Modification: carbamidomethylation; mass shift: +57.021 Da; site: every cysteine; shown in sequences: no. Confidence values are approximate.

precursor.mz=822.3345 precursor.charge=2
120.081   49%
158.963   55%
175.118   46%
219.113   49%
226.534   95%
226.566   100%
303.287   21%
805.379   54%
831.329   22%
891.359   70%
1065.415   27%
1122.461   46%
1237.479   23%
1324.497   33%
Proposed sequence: FATSDGSSPACDTGDR (probable)
Modified residues: only the fixed ones; Chemical formula: C64H98N20O29S; Calculated mass: 1642.6529 Da; Mass error: +0.9 ppm; Matched intensity: 50%; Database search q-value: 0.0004; Neutral mass: 1642.654 Da; Order taken from the database: F1-A2, P9-D15
Annotated peaks: 175.118 y1 +R; 891.359 y8; 1065.415 y10 +SS; 1122.461 y11 +G; 1237.479 y12 +D; 1324.497 y13 +S; 219.113 b2 +FA; 120.081 Imm-F

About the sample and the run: Taxonomy: Fomitopsis pinicola. Proteins run briefly into SDS-PAGE, excised as a single band, trypsin digested; peptides analysed by LC-MS/MS on an Orbitrap (Q-Exactive HF / Exploris 480). Digested with trypsin. Mass spectrometer: Orbitrap Exploris 480.